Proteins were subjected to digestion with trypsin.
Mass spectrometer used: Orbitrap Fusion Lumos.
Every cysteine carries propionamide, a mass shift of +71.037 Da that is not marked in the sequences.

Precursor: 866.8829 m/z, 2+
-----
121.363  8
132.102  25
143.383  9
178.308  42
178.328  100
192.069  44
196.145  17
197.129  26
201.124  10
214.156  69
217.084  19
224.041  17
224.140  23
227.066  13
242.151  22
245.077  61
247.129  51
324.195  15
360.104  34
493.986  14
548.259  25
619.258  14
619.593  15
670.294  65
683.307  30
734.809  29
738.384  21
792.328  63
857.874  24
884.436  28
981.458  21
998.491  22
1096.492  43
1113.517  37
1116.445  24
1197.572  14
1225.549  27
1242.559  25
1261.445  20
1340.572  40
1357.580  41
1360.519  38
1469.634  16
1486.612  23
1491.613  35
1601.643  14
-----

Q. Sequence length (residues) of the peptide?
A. Residue count: 14.

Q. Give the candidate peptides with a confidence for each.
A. QLVEREENDEDEDL
Assignment confidence: 0.99

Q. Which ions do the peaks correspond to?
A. 132.102 y1, 214.156 a2, 217.084 int DE-CO, 224.140 b2-H2O, 227.066 int DE-H2O, 242.151 b2, 245.077 int DE, 247.129 y2, 324.195 b3-NH3, 360.104 int DED, 548.259 b9-H2O++, 670.294 b11-H2O++, 734.809 b12-H2O++, 738.384 b6-NH3, 792.328 b13-H2O++, 857.874 parent-H2O++, 884.436 b7, 981.458 b8-NH3, 998.491 b8, 1096.492 b9-NH3, 1113.517 b9, 1225.549 b10-NH3, 1242.559 b10, 1340.572 b11-NH3, 1357.580 b11, 1486.612 b12, 1491.613 y12, 1601.643 b13

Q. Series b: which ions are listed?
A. b2, b7, b8, b9, b10, b11, b12 and b13.